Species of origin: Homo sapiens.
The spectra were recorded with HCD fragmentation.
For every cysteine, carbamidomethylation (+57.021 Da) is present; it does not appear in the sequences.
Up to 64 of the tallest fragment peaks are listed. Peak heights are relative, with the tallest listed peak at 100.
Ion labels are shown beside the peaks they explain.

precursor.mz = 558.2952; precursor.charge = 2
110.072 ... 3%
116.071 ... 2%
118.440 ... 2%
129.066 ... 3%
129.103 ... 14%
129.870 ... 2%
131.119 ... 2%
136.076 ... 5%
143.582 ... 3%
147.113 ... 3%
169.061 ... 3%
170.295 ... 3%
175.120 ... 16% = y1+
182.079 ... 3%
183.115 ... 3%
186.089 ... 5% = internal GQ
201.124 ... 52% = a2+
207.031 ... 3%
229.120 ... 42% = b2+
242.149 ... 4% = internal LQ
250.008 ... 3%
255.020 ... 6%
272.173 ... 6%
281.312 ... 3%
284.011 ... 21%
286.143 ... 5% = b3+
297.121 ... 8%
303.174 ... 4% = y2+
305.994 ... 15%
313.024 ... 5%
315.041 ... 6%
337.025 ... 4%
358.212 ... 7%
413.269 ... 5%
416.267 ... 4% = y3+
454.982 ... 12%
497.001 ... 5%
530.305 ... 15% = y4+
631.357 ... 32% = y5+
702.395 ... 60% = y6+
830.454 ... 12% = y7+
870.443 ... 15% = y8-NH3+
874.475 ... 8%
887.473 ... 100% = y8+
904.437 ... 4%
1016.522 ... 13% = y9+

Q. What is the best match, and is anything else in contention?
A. VEGQATNLQR, 99%

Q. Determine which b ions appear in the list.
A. b2 and b3.

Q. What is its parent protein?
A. Junction plakoglobin (JUP, P14923), residues 106 to 115.

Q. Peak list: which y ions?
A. y1, y2, y3, y4, y5, y6, y7, y8 and y9.